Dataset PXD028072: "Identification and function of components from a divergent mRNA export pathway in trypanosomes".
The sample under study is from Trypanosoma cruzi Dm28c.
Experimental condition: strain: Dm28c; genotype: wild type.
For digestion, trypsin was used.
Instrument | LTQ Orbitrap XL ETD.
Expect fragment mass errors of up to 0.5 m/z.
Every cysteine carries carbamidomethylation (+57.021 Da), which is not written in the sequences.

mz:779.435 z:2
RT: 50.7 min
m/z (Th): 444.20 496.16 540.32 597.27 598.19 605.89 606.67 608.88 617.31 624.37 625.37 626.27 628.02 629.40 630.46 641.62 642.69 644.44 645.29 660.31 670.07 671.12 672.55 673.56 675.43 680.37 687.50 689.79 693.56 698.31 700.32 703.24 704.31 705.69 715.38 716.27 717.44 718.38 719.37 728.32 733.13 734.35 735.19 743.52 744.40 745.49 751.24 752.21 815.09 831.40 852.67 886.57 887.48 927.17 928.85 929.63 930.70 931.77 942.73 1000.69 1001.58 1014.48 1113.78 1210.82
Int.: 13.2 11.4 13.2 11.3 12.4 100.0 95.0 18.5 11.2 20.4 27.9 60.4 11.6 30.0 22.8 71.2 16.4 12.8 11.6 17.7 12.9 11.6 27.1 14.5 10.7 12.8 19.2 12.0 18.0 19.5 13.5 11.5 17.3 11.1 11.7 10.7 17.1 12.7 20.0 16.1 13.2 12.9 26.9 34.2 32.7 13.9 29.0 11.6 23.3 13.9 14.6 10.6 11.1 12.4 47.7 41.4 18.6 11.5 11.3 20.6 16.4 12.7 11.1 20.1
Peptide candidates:
- LYAPLAGEAPTVTVR, confident, 99%
Mods: none; Molecular formula: C71H116N18O21; Calculated mass: 1556.8562 Da; Bonds covered: 7 of 14; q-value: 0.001; Residues whose order the peaks leave open: L1-Y2, G7-E8, P10-R15
Annotation: 605.89 = y12(2+), 629.40 = b6, 641.62 = y13(2+), 672.55 = y6, 673.56 = y6 iso1, 743.52 = y7, 886.57 = b9, 929.63 = y9, 930.70 = y9 iso1, 1000.69 = y10, 1001.58 = y10 iso1, 1113.78 = y11, 1210.82 = y12